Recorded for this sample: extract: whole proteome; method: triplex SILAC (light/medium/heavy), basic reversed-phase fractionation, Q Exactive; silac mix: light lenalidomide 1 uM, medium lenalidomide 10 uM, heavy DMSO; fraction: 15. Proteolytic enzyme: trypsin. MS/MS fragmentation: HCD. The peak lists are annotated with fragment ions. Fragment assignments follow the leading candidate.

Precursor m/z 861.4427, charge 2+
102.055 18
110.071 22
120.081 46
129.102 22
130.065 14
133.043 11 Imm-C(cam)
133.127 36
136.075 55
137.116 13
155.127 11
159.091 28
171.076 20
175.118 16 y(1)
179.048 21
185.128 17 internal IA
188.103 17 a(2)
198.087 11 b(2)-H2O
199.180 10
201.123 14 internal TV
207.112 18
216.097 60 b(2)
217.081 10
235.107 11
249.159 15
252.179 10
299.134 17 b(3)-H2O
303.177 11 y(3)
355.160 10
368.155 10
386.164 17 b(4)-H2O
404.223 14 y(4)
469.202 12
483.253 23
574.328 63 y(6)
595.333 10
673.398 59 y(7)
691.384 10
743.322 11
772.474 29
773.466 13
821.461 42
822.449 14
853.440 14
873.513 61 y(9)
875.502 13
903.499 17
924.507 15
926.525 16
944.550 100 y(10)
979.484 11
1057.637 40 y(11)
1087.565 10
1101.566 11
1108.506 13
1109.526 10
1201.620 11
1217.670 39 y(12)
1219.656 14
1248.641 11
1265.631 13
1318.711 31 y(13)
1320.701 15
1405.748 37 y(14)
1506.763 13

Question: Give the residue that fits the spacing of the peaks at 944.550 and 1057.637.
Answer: Taking the difference yields 113.087, in agreement with leucine or isoleucine (L/I), residue mass 113.084.

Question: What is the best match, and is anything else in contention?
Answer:
1) NTTSTC[Carbamidomethyl]IATVVGLTGAR (99%)

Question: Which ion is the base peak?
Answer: The ion y(10) gives the peak at m/z 944.550; it corresponds to the last 10 residues (ATVVGLTGAR), charge 1+.

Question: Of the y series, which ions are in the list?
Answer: y1, y3, y4, y6, y7, y9, y10, y11, y12, y13 and y14.